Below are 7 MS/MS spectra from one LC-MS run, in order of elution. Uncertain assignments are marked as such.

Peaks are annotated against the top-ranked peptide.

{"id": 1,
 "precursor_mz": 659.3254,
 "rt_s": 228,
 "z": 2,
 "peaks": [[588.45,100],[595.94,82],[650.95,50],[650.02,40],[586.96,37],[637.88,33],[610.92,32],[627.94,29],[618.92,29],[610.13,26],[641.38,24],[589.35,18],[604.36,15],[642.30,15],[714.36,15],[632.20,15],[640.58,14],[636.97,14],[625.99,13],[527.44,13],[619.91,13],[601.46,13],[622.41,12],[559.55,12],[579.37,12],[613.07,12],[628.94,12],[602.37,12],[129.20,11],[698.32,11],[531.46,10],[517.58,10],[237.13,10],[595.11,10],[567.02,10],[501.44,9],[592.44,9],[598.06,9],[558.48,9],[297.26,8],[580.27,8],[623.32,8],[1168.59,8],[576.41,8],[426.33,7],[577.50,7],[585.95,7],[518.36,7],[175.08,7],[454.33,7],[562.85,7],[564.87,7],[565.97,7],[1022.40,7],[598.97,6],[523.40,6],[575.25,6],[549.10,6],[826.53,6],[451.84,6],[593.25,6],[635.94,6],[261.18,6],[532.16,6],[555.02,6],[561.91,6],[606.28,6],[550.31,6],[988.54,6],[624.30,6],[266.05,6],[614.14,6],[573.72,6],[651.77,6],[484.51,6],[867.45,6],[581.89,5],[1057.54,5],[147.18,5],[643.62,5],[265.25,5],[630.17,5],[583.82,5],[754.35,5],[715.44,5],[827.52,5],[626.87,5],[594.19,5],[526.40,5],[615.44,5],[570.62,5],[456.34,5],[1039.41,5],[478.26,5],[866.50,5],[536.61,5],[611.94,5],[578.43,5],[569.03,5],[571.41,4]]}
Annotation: [(129.20, "y1-H2O"), (147.18, "y1"), (237.13, "a2"), (261.18, "y2"), (265.25, "b2"), (527.44, "y9 2+"), (604.36, "b5"), (650.02, "parent-H2O 2+"), (714.36, "y6"), (715.44, "y6 13C"), (1039.41, "b9-H2O"), (1057.54, "b9")]
Sequence: TYSDHPEKVNK, probability 90%
Error: +0.1 ppm
Bond coverage: 4 of 10
Taxon: Homo sapiens
Residues whose order the peaks leave open: T1-Y2, S3-H5, P6-V9

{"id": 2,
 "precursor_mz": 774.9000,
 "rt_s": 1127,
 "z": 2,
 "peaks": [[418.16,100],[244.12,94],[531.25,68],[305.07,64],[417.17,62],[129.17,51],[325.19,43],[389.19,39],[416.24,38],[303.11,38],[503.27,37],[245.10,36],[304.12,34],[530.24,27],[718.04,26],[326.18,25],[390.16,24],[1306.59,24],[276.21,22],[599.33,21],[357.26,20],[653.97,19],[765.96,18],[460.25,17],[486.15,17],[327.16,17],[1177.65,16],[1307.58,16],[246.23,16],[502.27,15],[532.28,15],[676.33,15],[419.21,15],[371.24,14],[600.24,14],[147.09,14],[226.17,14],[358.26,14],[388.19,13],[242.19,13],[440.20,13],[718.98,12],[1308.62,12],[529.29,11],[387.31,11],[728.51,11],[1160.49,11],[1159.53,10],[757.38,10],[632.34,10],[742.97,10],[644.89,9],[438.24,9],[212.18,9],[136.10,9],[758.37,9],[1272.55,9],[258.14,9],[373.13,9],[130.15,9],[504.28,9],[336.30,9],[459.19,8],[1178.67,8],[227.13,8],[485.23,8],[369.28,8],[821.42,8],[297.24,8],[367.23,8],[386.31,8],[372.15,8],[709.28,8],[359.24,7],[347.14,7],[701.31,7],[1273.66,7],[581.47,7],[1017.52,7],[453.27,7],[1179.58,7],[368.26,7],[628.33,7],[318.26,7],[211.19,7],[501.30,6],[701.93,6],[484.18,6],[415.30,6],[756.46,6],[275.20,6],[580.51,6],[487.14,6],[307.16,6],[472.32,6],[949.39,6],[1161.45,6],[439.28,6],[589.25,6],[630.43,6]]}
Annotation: [(129.17, "b2"), (147.09, "y1"), (242.19, "b3"), (258.14, "y2-NH3"), (275.20, "y2"), (371.24, "b4"), (387.31, "y6 2+"), (486.15, "b5"), (487.14, "b5 13C"), (589.25, "y9 2+"), (628.33, "y5-NH3"), (653.97, "y10 2+"), (756.46, "y6-NH3"), (757.38, "b7-H2O"), (1159.53, "y9-H2O"), (1160.49, "y9-NH3"), (1161.45, "y9-NH3 13C"), (1177.65, "y9"), (1178.67, "y9 13C"), (1306.59, "y10"), (1307.58, "y10 13C")]
Sequence: AGLEDEC(+57.02)KTLRQK at M+1, probability 80% / FKAALEEANGEIEK, probability 15%
The evidence is split between these peptides.

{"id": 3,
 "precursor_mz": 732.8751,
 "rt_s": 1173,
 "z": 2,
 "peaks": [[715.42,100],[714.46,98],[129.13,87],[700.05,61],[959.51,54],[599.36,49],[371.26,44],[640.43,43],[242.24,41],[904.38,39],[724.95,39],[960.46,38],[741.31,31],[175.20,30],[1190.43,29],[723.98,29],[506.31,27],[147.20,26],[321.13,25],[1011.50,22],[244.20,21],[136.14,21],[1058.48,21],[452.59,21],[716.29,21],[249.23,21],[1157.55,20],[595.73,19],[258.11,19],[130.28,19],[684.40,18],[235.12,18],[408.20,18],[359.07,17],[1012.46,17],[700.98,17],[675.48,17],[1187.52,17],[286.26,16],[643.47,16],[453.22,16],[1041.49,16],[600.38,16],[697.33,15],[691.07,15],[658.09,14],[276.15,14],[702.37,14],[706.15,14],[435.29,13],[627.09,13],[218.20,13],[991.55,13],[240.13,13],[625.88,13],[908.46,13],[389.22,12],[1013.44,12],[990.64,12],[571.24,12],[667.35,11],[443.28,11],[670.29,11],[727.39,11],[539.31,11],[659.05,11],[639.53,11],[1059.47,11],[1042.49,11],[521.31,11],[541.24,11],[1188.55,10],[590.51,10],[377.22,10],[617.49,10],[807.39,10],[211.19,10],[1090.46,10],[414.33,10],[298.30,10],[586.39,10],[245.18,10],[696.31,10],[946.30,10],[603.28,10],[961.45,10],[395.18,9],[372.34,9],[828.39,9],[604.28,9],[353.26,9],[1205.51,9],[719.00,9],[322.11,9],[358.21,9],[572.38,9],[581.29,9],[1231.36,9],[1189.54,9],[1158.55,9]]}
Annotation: none made
Sequence: not identified

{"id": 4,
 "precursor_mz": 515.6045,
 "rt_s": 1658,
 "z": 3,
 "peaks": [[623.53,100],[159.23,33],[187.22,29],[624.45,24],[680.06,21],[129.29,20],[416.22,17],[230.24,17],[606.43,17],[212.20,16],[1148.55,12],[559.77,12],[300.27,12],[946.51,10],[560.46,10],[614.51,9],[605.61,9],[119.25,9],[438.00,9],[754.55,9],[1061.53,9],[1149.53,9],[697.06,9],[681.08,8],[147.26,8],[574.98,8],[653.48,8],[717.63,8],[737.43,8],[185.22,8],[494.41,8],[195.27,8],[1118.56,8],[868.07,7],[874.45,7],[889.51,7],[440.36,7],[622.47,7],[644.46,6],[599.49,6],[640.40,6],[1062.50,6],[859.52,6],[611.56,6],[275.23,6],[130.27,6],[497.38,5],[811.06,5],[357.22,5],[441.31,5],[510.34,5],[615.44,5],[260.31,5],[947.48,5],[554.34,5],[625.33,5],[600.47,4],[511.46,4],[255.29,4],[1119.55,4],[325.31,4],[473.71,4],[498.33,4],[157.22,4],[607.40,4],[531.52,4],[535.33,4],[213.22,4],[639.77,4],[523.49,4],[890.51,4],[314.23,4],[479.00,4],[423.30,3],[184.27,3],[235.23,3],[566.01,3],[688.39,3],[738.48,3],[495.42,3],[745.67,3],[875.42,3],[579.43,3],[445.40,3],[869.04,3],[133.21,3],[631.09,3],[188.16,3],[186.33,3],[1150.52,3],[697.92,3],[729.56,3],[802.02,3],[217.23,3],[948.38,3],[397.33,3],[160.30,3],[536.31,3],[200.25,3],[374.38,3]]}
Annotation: none made
Sequence: no reliable match

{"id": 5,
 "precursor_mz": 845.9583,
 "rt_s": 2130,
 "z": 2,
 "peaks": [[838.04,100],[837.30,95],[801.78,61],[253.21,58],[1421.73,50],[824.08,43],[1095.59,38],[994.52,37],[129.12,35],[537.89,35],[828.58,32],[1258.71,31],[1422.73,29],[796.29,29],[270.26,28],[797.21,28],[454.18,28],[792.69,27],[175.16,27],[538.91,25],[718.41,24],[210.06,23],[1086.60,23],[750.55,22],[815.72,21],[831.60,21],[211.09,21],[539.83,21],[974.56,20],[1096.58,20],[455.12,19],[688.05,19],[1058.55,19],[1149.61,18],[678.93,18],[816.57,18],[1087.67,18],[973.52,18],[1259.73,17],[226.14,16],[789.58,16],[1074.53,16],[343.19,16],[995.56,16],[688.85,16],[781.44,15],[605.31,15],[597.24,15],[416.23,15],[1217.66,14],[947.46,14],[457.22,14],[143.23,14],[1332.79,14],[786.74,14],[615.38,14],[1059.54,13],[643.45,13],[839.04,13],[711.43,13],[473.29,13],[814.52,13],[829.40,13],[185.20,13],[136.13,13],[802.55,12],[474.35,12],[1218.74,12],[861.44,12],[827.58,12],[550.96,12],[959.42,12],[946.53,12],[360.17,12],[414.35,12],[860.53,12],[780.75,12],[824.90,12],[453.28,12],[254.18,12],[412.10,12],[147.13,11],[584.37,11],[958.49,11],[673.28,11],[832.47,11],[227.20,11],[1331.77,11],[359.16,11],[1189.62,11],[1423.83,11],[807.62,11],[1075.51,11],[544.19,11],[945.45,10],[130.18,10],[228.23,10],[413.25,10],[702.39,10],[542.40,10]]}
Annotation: [(136.13, "imm Y"), (175.16, "y1"), (253.21, "b2-NH3"), (270.26, "b2"), (343.19, "y3-NH3"), (360.17, "y3"), (416.23, "b3-NH3"), (457.22, "y4-NH3"), (605.31, "y5"), (711.43, "y11 2+"), (718.41, "y6"), (789.58, "y12 2+"), (814.52, "y7-NH3"), (831.60, "y7"), (832.47, "y7 13C"), (837.30, "parent-H2O 2+"), (860.53, "b6"), (973.52, "b7"), (994.52, "y8"), (995.56, "y8 13C"), (1086.60, "b8"), (1087.67, "b8 13C"), (1095.59, "y9"), (1096.58, "y9 13C"), (1217.66, "b9"), (1218.74, "b9 13C"), (1258.71, "y10"), (1259.73, "y10 13C"), (1331.77, "b10"), (1421.73, "y11"), (1422.73, "y11 13C")]
Sequence: IRYYTYLIMNKGR, probability 99%
Error: -0.3 ppm
Bond coverage: 11 of 12
Taxon: Homo sapiens
Residues whose order the peaks leave open: K11-G12

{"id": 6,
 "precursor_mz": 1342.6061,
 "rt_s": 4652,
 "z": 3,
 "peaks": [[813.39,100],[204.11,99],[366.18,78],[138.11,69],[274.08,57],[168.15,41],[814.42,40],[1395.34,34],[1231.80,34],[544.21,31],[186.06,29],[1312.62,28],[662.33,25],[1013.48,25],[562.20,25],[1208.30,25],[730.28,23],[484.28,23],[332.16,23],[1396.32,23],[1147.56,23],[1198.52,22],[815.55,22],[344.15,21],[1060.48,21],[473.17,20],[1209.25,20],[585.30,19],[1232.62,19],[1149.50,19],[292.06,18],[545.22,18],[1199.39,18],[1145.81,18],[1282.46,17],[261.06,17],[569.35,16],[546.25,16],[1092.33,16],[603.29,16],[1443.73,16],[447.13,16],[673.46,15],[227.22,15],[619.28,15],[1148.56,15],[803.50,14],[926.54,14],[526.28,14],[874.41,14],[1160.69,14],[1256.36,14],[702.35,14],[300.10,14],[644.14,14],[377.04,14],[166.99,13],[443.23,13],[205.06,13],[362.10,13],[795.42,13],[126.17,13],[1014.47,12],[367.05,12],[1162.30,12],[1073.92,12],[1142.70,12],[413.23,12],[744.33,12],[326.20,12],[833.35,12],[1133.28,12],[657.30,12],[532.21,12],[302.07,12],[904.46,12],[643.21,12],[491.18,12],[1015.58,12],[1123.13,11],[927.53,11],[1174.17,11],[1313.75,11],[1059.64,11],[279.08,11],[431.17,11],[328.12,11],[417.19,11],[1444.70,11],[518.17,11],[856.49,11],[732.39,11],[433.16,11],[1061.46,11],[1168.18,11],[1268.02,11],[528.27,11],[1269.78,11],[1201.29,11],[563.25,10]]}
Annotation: [(362.10, "b3"), (473.17, "b4-H2O"), (484.28, "y4"), (491.18, "b4"), (544.21, "b5-H2O"), (562.20, "b5"), (563.25, "b5 13C"), (585.30, "y5"), (643.21, "b6-H2O"), (730.28, "b7-H2O"), (795.42, "y7-H2O"), (813.39, "y7"), (814.42, "y7 13C"), (833.35, "a8"), (926.54, "y8"), (1013.48, "y9"), (1014.47, "y9 13C"), (1198.52, "y11"), (1199.39, "y11 13C"), (1231.80, "y21 2+"), (1312.62, "y12"), (1313.75, "y12 13C"), (1395.34, "y24 2+")]
Sequence: ETMEAVSLTC(+57.02)DPETPDASYLWWMNGQSLPMTHSLK, probability 90%
Error: -0.7 ppm
Bond coverage: 12 of 34
Taxon: Homo sapiens
Residues whose order the peaks leave open: E1-M3, V6-D11, P12-T14, P15-M23, G25-Q26, P29-M30, H32-K35

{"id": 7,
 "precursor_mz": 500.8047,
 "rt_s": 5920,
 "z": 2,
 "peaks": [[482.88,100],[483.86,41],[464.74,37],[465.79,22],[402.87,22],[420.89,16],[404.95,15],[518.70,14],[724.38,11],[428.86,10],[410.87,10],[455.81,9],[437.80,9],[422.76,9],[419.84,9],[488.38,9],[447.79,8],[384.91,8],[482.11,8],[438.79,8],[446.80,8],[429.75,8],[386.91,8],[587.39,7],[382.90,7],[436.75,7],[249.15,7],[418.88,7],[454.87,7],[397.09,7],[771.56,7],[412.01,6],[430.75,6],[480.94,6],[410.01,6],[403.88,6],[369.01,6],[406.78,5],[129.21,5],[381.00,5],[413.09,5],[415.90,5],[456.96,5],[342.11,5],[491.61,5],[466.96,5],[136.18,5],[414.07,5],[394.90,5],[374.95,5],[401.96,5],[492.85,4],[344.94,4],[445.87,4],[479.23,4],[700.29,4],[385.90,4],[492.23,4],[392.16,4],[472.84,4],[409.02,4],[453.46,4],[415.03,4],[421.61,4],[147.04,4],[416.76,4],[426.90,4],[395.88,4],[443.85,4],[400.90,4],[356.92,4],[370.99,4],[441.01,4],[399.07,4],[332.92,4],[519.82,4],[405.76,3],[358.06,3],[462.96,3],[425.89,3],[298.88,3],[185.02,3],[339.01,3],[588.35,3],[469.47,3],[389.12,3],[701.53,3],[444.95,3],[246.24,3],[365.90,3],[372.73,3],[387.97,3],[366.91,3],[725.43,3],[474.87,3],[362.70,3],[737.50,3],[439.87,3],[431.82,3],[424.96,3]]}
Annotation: none made
Sequence: no reliable match

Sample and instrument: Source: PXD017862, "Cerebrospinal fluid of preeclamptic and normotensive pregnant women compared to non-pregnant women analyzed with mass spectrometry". Sample source (organism): Homo sapiens. CSF (1 mL) taken before anesthetic administration, centrifuged within one hour, stored at -80 °C; label-free LC-MS/MS on an Orbitrap Fusion Lumos. Sample details: material: cerebrospinal fluid; clinical group: preeclampsia. Protein cleavage by trypsin. Spectra from Orbitrap Fusion Lumos. Low-resolution MS/MS; allow 0.5 m/z on fragment masses.